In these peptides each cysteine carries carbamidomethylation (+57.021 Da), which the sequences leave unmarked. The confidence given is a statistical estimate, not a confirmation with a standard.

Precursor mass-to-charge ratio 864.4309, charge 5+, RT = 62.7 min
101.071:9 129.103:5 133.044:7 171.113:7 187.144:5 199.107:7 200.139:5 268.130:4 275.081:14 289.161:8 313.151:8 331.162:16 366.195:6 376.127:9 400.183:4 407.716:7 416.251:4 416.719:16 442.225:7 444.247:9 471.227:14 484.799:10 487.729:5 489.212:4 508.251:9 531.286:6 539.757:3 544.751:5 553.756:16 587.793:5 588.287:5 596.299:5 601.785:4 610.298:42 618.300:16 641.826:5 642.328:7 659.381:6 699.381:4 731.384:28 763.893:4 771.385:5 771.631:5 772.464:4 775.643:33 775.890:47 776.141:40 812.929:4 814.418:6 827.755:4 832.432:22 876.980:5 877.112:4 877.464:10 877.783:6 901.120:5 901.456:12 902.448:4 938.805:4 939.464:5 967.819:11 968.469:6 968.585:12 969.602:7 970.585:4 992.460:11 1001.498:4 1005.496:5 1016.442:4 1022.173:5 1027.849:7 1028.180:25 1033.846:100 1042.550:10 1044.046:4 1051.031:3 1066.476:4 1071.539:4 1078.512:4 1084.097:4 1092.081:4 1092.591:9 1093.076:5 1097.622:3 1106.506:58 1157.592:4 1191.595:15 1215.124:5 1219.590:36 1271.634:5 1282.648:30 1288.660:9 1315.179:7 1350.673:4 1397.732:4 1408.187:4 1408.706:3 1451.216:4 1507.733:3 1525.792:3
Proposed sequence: RNAEFLTCNIPTSNASNNMVTTEKVENGQEPVIKLENR
Reliability: 99%
Elemental formula: C180H297N55O64S2; Taxon: Homo sapiens; Observed mass: 4317.118 Da; Order not fixed by the main ion series: R1-E4, T21-E23, E26-Q29, P31-V32, L35-E36, N37-R38
Matched peaks:
m/z 101.07: imm Q
m/z 133.04: imm C(cam)
m/z 171.11: internal PT-CO
m/z 199.11: internal PT
m/z 275.08: internal CN
m/z 289.16: y2
m/z 366.20: b6^2
m/z 376.13: internal TCN
m/z 400.18: internal PTSN
m/z 407.72: b7-H2O^2
m/z 416.72: b7^2
m/z 471.23: b4
m/z 484.80: y8^2
m/z 487.73: b8-H2O^2
m/z 489.21: internal LTCN
m/z 531.29: y4
m/z 544.75: b9-H2O^2
m/z 553.76: b9^2
m/z 601.79: b10-NH3^2
m/z 610.30: b10^2
m/z 618.30: b5
m/z 659.38: y5
m/z 731.38: b6
m/z 772.46: y6
m/z 812.93: y14^2
m/z 814.42: b7-H2O
m/z 832.43: b7
m/z 876.98: y15^2
m/z 877.11: y23^3
m/z 938.81: y25^3
m/z 967.82: y26^3
m/z 968.59: y8
m/z 992.46: b8
m/z 1001.50: y27^3
m/z 1033.85: y28^3
m/z 1042.55: y18^2
m/z 1071.54: y29^3
m/z 1078.51: a9
m/z 1092.08: y19^2
m/z 1092.59: y19^2+i
m/z 1097.62: y9
m/z 1106.51: b9
m/z 1157.59: y20^2
m/z 1191.60: a10
m/z 1219.59: b10
m/z 1271.63: y22^2
m/z 1315.18: y23^2
m/z 1350.67: y24^2
m/z 1451.22: y26^2
m/z 1525.79: y13

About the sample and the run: Species of origin: Homo sapiens. Conditions of this sample: extract: whole proteome; method: triplex SILAC (light/medium/heavy), basic reversed-phase fractionation, Q Exactive; silac mix: light DMSO, medium lenalidomide 1 uM, heavy lenalidomide 10 uM; fraction: 08. Protease used: trypsin. How were the ions fragmented? By HCD.